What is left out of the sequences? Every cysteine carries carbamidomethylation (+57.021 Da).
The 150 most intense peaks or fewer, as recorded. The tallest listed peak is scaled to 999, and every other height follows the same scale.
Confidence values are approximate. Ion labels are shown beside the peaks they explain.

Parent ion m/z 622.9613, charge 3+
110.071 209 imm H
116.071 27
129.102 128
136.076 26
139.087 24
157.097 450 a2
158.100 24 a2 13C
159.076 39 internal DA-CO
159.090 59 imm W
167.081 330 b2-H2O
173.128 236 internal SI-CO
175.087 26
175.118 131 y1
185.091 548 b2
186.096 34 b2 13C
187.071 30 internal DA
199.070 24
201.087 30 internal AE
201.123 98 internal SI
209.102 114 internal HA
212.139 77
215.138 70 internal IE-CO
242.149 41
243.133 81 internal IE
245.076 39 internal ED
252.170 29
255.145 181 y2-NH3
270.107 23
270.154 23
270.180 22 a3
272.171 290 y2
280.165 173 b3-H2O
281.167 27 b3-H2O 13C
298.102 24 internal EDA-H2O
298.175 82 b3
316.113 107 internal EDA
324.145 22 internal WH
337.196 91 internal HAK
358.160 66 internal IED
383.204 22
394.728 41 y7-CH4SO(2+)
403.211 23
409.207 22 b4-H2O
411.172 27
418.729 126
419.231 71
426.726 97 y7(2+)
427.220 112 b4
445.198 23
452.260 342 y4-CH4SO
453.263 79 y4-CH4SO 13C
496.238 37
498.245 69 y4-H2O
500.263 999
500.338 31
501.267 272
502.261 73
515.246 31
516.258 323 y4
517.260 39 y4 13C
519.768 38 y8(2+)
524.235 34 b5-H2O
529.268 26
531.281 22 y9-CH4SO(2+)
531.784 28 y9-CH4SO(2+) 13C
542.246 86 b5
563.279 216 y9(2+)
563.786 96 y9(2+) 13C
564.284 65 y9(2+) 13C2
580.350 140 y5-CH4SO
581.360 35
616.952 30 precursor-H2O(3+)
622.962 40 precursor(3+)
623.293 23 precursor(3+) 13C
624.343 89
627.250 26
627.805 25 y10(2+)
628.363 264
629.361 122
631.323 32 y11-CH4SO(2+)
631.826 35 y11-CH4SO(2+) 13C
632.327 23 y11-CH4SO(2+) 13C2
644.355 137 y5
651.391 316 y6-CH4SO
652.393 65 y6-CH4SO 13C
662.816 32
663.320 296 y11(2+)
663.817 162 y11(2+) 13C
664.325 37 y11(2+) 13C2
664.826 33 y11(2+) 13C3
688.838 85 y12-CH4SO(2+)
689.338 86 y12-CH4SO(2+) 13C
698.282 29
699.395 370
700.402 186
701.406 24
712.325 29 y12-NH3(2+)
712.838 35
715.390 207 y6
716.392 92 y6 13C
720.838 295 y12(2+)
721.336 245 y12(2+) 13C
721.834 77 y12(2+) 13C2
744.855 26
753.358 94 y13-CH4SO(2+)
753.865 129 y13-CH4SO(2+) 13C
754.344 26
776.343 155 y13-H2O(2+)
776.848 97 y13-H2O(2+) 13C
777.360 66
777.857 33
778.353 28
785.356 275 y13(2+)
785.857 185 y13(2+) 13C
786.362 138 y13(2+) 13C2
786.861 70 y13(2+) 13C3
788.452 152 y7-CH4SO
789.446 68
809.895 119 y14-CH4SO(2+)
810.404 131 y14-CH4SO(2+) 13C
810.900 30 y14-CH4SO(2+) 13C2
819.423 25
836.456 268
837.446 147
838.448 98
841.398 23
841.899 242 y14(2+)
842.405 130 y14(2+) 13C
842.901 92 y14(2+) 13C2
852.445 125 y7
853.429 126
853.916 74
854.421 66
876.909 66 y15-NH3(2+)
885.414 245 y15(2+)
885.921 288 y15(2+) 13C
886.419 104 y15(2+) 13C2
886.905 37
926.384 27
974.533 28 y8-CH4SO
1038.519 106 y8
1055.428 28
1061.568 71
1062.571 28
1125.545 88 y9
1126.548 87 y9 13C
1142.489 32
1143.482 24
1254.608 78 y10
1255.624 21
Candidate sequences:
1. PSIEDAESWHAKPM[+15.9949]PR (98%)
Mods: oxidation on M14
Calculated monoisotopic mass: 1865.8730 Da
Error: -5.9 ppm
Explained intensity: 70%
Bond coverage: 14 of 15
Taxon: Homo sapiens
Precursor neutral mass: 1865.862 Da

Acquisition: The sample was prepared from Homo sapiens. Fragmentation technique: HCD.